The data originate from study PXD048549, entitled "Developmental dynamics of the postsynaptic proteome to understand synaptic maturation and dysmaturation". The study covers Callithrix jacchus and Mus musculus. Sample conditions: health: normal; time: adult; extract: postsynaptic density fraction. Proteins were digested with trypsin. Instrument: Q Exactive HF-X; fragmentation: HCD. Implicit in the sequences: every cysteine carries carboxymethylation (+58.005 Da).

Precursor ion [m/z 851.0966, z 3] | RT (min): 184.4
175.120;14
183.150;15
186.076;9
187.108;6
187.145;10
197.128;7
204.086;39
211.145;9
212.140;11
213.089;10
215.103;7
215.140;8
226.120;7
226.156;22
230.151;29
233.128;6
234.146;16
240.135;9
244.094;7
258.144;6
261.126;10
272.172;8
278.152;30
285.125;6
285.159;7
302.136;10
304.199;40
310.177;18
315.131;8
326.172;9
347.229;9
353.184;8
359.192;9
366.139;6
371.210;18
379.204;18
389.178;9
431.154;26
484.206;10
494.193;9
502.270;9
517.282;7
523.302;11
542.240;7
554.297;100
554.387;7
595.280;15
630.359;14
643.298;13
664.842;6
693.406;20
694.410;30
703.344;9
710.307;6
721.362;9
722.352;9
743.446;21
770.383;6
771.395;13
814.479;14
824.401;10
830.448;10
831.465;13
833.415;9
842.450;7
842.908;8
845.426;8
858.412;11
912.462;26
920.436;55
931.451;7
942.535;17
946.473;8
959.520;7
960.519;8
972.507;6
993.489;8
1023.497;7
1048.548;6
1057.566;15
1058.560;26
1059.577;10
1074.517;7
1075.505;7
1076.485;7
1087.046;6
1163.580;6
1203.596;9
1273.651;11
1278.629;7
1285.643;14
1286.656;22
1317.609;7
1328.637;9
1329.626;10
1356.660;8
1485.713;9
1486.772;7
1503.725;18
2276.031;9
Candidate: KPYQLIAQDSETEKPIDSETKM
Probability: 90%
Other possibilities: none
Modified residues: none; Formula: C110H179N27O40S; Share of listed intensity explained: 31%; Backbone bonds with an ion: 14 of 21; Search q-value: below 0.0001
Peak labels:
920.44 → y_8
278.15 → y_2
226.16 → b_2
743.45 → b_6
1503.73 → b_13
379.20 → y_3
371.21 → b_3-H2O
942.54 → b_8
595.28 → y_5
1057.57 → b_9
814.48 → b_7
630.36 → b_5
643.30 → int PIDSET
1273.65 → b_11
261.13 → y_2-NH3
502.27 → int PYQL
1203.60 → y_21-NH3²⁺
1485.71 → b_13-H2O
326.17 → int PID
359.19 → int TEK
315.13 → int AQD
845.43 → p-NH3³⁺
1356.66 → b_12-H2O
1278.63 → y_11
517.28 → b_4
1087.05 → b_19²⁺
1048.55 → y_9
710.31 → y_6
1163.58 → y_20²⁺